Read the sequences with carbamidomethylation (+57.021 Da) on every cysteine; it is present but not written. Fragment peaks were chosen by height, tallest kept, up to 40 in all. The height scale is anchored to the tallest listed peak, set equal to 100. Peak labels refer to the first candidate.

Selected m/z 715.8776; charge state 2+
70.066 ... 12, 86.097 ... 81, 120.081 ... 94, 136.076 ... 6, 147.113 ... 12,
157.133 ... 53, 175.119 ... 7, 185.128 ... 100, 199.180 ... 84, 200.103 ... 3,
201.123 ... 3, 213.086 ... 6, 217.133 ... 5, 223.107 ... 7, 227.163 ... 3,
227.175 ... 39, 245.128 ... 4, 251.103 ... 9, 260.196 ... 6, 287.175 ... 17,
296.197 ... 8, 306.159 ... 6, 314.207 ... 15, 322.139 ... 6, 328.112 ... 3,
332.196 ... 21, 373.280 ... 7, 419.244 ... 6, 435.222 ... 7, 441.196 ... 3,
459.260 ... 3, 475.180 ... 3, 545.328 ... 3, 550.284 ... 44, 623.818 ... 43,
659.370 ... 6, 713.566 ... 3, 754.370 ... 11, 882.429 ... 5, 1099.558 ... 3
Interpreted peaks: 147.113 (y1) | 260.196 (y2) | 373.280 (y3) | 545.328 (y5) | 659.370 (y6) | 1099.558 (y10) | 550.284 (y10^2) | 623.818 (y11^2) | 185.128 (b2) | 332.196 (b3) | 754.370 (b7-H2O) | 157.133 (a2) | 199.180 (int LL-CO) | 213.086 (int PD) | 217.133 (int FP-CO) | 227.175 (int LL) | 245.128 (int FP) | 328.112 (int PDD) | 441.196 (int PDDI) | 475.180 (int FPDD) | 70.066 (Imm-P) | 86.097 (Imm-L/I) | 120.081 (Imm-F)
Peptide matches:
- AIFPDDINGDLLK (confidence 99%)
Theoretical neutral mass: 1429.7453 Da; Precursor error: -3.2 ppm; Matched intensity: 85%; Protein's organism: Cryptococcus neoformans; Precursor neutral mass: 1429.741 Da; Residues whose order the peaks leave open: A1-I2, P4-I7, G9-D10

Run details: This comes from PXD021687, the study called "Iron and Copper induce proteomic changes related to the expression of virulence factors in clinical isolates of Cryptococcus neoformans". The biological material was derived from Cryptococcus neoformans VNI. Sample conditions: strain: clinical isolate 2807 (VNI); material: cytoplasmic protein extract of yeast cells; medium: minimal medium. Enzyme: trypsin. Data acquired on Q Exactive HF.